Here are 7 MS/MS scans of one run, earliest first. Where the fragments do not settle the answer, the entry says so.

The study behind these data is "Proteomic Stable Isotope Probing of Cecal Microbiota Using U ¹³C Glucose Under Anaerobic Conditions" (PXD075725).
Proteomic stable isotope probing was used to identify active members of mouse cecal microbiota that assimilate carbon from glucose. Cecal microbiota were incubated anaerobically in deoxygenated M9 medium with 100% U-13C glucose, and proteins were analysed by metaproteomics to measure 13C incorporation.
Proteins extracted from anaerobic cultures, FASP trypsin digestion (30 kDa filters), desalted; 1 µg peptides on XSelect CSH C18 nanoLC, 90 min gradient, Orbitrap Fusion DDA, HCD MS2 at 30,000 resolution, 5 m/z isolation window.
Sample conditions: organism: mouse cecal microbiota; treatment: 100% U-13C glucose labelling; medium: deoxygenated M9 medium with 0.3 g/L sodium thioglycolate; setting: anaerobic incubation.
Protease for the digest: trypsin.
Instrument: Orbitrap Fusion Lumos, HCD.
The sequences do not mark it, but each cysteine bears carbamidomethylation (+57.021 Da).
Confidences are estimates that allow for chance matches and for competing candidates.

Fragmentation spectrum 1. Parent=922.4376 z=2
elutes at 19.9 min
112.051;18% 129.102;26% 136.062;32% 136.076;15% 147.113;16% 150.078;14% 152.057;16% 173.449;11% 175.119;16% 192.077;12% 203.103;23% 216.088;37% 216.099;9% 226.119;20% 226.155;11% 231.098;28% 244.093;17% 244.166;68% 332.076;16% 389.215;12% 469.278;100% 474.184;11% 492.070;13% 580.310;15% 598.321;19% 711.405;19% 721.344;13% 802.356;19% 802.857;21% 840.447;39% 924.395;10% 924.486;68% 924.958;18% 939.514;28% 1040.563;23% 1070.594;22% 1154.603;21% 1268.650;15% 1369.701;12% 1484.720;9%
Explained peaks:
- y(4), 469.278
- y(2), 244.166
- y(7), 840.447
- y(8), 939.514
- b(2), 231.098
- y(1)-H2O, 129.102
- y(9), 1040.563
- a(2), 203.103
- y(10), 1154.603
- internal-PQ, 226.119
- y(5), 598.321
- y(6), 711.405
- internal-QD, 244.093
- y(1), 147.113
- y(11), 1268.650
- y(5)-H2O, 580.310
- y(12), 1369.701
- b(4), 474.184
- y(2)-H2O, 226.155
- y(13), 1484.720
- internal-TN, 216.099
Suggested sequence: TEQDTNNTVELEPQPK picked at isotope +1 [99%]
Elemental formula: C76H123N21O32
Bond coverage: 13 of 15
Observed mass: 1842.861 Da (M+1 peak)

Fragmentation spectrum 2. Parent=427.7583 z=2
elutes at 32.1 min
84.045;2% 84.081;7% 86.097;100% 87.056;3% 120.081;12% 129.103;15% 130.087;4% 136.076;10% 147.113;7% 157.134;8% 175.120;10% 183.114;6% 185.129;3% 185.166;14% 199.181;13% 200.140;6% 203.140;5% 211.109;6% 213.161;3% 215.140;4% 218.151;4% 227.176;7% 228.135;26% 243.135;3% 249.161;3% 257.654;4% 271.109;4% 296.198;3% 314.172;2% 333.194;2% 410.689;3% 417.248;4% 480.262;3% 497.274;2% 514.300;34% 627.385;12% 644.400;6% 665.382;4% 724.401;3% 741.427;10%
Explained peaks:
- immonium L/I, 86.097
- y(4), 514.300
- b(2), 228.135
- y(5), 627.385
- y(6), 741.427
- y(1), 175.120
- b(2)-NH3, 211.109
- a(2), 200.140
- y(4)^2, 257.654
- internal-LE-CO, 215.140
- y(3), 417.248
- y(6)-NH3, 724.401
- internal-LE, 243.135
- immonium N, 87.056
- immonium E-H2O, 84.045
- y(4)-NH3, 497.274
Suggested sequence: INLPLER [98%]
Elemental formula: C38H67N11O11
Bond coverage: 5 of 6
Observed mass: 853.502 Da

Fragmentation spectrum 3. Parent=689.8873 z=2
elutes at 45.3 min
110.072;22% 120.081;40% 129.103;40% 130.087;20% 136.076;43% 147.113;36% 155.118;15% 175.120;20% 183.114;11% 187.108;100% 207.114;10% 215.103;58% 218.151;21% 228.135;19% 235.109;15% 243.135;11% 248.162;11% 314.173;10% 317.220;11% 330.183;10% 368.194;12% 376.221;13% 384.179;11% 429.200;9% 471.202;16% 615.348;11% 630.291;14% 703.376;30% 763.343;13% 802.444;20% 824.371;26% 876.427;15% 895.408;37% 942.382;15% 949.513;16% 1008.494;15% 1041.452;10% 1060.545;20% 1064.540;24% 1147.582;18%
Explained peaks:
- immonium F, 120.081
- y(1)-H2O, 129.103
- y(1), 147.113
- y(2), 218.151
- b(9), 1060.545
- y(1)-NH3, 130.087
- b(2), 235.109
- y(3), 317.220
- y(11)^2, 615.348
- b(3)-H2O, 330.183
- a(2), 207.114
Suggested sequence: FSLAQIREDVAK picked at isotope +2 [65%]; or something unlisted [35%]
Observed mass: 1377.760 Da (M+2 peak)

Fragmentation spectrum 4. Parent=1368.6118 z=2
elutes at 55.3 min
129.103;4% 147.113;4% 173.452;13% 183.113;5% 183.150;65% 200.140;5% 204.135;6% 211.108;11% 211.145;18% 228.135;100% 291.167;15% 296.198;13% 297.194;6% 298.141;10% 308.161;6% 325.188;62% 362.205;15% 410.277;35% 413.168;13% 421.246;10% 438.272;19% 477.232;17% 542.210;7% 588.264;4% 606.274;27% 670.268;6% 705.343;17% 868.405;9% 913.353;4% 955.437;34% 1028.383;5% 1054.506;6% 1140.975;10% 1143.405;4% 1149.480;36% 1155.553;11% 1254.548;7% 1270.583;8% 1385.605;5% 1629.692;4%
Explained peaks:
- b(2), 228.135
- internal-PI-CO, 183.150
- b(3), 325.188
- y(21)^2, 1149.480
- a(4), 410.277
- y(9), 955.437
- y(6), 606.274
- b(4), 438.272
- internal-PI, 211.145
- y(7), 705.343
- y(5), 477.232
- y(4), 362.205
- y(3), 291.167
- internal-PAED, 413.168
- y(11), 1155.553
- b(2)-NH3, 211.108
- y(21)-NH3^2, 1140.975
- internal-PAE, 298.141
- b(4)-NH3, 421.246
- y(8), 868.405
- y(12), 1270.583
- y(23)^2, 1254.548
- internal-PAEDE, 542.210
- y(10), 1054.506
- y(2), 204.135
- internal-PAEDEQ, 670.268
- b(3)-NH3, 308.161
- a(3), 297.194
- y(13), 1385.605
- a(2), 200.140
- y(1)-H2O, 129.103
- y(6)-H2O, 588.264
- y(1), 147.113
Suggested sequence: LNPIPAEDEQNEDDTVSYVEDASGK picked at isotope +1 [99%]
Elemental formula: C114H175N29O49
Bond coverage: 16 of 24
Observed mass: 2735.209 Da (M+1 peak)

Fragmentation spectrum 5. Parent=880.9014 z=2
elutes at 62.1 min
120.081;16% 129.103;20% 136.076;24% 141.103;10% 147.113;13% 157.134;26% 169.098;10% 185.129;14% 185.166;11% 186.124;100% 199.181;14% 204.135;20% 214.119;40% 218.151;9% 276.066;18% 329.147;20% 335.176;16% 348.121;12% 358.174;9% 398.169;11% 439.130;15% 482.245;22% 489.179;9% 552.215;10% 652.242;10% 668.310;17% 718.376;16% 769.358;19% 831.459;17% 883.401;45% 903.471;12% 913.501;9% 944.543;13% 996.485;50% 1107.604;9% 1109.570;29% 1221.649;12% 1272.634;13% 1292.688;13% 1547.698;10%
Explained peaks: none
Suggested sequence: unidentified
Observed mass: 1759.788 Da

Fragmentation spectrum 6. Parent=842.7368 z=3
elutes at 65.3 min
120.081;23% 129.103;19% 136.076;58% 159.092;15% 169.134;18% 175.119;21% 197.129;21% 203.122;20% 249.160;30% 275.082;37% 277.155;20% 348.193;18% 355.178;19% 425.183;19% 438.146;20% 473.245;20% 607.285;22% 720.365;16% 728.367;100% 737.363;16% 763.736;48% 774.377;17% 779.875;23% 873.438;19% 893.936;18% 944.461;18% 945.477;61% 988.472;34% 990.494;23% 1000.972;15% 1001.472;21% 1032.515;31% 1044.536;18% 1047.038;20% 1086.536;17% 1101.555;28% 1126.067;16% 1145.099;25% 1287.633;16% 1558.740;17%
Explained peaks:
- immonium Y, 136.076
- b(2), 275.082
- b(3), 438.146
- y(1)-H2O, 129.103
- y(20)^2, 1044.536
- y(21)^2, 1126.067
Suggested sequence: CNYADLLDTHAASGADVSILYQK picked at isotope +1 [45%]; or something unlisted [55%]
Observed mass: 2525.189 Da (M+1 peak)

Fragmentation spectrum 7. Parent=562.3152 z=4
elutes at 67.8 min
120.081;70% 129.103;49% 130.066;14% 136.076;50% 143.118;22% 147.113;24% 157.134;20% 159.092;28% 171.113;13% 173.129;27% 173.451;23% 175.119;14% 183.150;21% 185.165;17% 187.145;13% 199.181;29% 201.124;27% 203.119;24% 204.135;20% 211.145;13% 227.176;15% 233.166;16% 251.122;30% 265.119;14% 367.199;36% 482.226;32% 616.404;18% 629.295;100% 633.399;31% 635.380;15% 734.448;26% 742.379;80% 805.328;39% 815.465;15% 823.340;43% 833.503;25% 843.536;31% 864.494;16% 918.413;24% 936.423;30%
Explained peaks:
- y(1)-H2O, 129.103
- y(1), 147.113
- a(2), 143.118
- y(5), 616.404
- y(15)^2, 864.494
- b(2), 171.113
Suggested sequence: IGM(ox)SIVEDDKLDLALDIIKK picked at isotope +1 [60%]; or something unlisted [40%]
Observed mass: 2245.232 Da (M+1 peak)